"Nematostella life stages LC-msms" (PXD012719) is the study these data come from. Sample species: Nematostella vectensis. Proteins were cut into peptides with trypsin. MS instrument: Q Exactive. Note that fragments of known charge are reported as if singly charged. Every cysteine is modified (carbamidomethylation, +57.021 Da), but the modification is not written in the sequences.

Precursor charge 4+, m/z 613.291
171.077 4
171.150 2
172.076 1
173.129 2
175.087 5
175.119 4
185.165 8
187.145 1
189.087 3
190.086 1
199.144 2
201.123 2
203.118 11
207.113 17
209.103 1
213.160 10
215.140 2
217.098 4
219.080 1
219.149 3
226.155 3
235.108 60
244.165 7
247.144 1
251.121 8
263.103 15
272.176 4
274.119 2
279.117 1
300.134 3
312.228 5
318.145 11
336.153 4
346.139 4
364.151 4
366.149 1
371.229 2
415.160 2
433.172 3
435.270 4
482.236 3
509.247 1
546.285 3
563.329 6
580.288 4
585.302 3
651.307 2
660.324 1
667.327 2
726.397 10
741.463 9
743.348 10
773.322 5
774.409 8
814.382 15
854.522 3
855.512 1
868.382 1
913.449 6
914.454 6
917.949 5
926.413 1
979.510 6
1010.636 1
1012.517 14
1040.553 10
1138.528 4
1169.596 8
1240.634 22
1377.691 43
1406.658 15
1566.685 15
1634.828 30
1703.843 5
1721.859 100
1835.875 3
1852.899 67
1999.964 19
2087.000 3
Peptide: DFTSFMSSGIHAEGEKYQFLR
How sure: near certain, 99%
Chemical formula: C110H160N28O34S
Calculated monoisotopic mass: 2449.1372 Da
Intensity explained: 66%
Bonds covered: 15 of 20
Protein match: Profilin (NEMVEDRAFT_v1g246711, A7SQ65)
Protein positions: 64-84
Organism: Nematostella vectensis
Identified fragments:
- 175.119: y1
- 435.270: y3
- 563.329: y4
- 726.397: y5
- 1040.553: y8
- 1169.596: y9
- 585.302: y9²⁺
- 1240.634: y10
- 1377.691: y11
- 774.409: y13²⁺
- 1634.828: y14
- 1721.859: y15
- 1852.899: y16
- 1999.964: y17
- 667.327: y17³⁺
- 2087.000: y18
- 263.103: b2
- 364.151: b3
- 1138.528: b20²⁺
- 1703.843: y15-H2O
- 1835.875: y16-NH3
- 917.949: y16-H2O²⁺
- 346.139: b3-H2O
- 433.172: b4-H2O
- 235.108: a2
- 336.153: a3
- 171.077: int(TS-H2O)
- 189.087: int(TS)
- 209.103: int(HA)
- 219.080: int(MS)
- 251.121: int(FM-CO)
- 279.117: int(FM)
- 366.149: int(SFM)